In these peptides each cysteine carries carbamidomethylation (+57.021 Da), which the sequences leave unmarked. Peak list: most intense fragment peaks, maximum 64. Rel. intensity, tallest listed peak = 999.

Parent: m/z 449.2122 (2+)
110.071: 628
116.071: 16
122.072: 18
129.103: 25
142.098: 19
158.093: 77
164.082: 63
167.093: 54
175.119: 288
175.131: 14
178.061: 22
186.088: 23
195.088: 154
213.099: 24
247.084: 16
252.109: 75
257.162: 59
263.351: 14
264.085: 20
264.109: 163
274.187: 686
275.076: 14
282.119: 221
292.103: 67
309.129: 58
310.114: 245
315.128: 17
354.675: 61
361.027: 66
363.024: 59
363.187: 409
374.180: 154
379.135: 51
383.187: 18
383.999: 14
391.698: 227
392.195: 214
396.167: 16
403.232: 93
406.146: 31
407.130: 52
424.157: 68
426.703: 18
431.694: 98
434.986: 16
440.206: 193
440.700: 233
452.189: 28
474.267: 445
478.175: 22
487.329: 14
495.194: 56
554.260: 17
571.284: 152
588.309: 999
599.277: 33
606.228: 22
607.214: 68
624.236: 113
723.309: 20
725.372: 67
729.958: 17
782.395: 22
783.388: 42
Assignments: 175.119 = y1 | 274.187 = y2 | 403.232 = y3 | 474.267 = y4 | 588.309 = y5 | 725.372 = y6 | 363.187 = y6^2+ | 782.395 = y7 | 391.698 = y7^2+ | 310.114 = b3 | 424.157 = b4 | 495.194 = b5 | 624.236 = b6 | 723.309 = b7 | 158.093 = y1-NH3 | 257.162 = y2-NH3 | 571.284 = y5-NH3 | 354.675 = y6-NH3^2+ | 383.187 = y7-NH3^2+ | 292.103 = b3-H2O | 406.146 = b4-H2O | 407.130 = b4-NH3 | 606.228 = b6-H2O | 607.214 = b6-NH3 | 282.119 = a3 | 440.206 = p-H2O^2+ | 440.700 = p-NH3^2+ | 167.093 = internal-GH-CO | 186.088 = internal-NA | 195.088 = internal-GH | 252.109 = internal-HN | 309.129 = internal-GHN | 315.128 = internal-NAE | 452.189 = internal-HNAE | 110.071 = imm H
Candidate peptides:
  N(+0.98)GHNAEVR	firm
PTMs: deamidation on N1 | Theoretical neutral mass: 896.4100 Da | Precursor mass error: -0.2 ppm | Share of listed intensity explained: 82% | Taxon: Homo sapiens | Neutral mass: 896.410 Da

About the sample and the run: The specimen is from Homo sapiens. The data were collected using HCD fragmentation.